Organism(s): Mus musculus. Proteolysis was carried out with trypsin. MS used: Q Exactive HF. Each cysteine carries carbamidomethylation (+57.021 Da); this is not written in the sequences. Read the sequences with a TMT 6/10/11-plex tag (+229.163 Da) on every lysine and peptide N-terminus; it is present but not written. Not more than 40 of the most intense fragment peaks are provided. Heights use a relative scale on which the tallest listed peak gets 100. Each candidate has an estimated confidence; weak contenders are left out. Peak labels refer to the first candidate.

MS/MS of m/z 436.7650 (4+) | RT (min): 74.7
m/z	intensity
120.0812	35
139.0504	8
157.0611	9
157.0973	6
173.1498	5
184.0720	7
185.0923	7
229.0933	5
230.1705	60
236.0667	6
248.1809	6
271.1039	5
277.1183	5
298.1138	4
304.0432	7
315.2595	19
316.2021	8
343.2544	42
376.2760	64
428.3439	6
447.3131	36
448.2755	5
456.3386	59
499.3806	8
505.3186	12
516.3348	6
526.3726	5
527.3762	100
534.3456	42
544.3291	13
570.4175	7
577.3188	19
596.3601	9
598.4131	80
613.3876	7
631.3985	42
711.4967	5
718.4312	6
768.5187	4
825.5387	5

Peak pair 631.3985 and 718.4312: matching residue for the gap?
The gap is 87.0327, which matches serine (S), residue mass 87.0320.

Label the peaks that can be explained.
y1 +K 376.28
y2 +A 447.31
y3 +S 534.35
y4 +P 631.40
y4++ 316.20
y5 +S 718.43
b1 +L 343.25
b2 +L 456.34
b3 +A 527.38
b4 +A 598.41
b5 +L 711.50
b6 +G 768.52
b7 +G 825.54
y3-H2O 516.33
y4-H2O 613.39
a1 315.26
a2 428.34
a3 499.38
a4 570.42
int SP-CO 157.10
int SP 185.09
int GGN 229.09
whole tag 230.17

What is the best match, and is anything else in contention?
LLAALGGNSSPSAK
Probability: 0.99